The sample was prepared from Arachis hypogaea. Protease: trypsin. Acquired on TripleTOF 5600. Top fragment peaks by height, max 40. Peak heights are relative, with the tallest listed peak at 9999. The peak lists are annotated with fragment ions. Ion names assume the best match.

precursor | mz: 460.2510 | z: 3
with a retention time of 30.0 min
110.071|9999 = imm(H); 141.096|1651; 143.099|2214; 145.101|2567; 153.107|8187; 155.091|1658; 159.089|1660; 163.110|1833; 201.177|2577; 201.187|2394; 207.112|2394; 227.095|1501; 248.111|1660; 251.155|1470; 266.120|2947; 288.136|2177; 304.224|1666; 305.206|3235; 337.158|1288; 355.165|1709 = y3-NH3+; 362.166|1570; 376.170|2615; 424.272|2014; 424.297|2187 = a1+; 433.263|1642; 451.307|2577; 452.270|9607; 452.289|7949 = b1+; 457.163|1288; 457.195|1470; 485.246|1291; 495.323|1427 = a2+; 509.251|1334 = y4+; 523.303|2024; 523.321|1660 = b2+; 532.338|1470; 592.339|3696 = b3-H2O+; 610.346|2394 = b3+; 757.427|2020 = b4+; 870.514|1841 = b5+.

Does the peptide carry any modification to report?
Yes, as follows: an iTRAQ 8-plex tag on the N-terminus.

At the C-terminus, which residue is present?
P = proline.

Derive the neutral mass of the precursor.
The value is 1377.731 Da, the product of (m/z − 1.00728) and 3.

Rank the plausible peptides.
(+304.21)-FASFIHQQP
Match probability: 99%
Other candidates: -

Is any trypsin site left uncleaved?
There are none.